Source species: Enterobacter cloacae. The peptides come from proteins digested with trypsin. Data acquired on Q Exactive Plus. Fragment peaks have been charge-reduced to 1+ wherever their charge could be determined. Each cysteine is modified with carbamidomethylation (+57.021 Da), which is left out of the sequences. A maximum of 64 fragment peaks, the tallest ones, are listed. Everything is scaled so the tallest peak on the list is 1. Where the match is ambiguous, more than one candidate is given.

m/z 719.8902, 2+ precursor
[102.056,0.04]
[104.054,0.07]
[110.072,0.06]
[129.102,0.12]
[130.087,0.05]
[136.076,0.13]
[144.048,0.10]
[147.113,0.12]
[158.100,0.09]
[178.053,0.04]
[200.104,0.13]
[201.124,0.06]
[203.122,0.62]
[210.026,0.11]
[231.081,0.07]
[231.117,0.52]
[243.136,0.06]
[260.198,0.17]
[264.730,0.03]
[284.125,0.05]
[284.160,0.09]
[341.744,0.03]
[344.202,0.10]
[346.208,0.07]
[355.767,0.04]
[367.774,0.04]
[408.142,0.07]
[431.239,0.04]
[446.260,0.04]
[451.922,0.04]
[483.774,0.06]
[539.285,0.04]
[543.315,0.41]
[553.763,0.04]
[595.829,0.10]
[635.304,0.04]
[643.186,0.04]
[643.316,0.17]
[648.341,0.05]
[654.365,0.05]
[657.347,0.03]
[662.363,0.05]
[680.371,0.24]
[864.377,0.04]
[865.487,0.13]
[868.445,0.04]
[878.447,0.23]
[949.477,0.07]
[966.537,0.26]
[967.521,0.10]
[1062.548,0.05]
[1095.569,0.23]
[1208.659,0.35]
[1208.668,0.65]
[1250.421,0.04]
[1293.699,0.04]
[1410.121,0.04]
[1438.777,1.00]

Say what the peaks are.
y1 +K: 147.113
y2 +L: 260.198
y4 +GE: 446.260
y5 +P: 543.315
y6 +H: 680.371
y8 +GK: 865.487
y9 +T: 966.537
y9 2+: 483.774
y10 +E: 1095.569
y11 +L: 1208.659
y12 2+ +V: 654.365
b2 +MV: 231.117
b3 +L: 344.202
y1-H2O: 129.102
y1-NH3: 130.087
y6-H2O: 662.363
y10-H2O 2+: 539.285
y11-H2O 2+: 595.829
b8-H2O: 878.447
a2: 203.122
precursor: 1438.777
internal-LE: 243.136
internal-PGE: 284.125
imm E: 102.056
imm M: 104.054
imm H: 110.072

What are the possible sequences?
MVLETGKHPGELK (0.99)

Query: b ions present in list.
b2 and b3.

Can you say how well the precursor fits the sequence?
The deviation from the calculated m/z of 719.8898 is +0.6 ppm.

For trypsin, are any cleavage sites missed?
1, located after K7.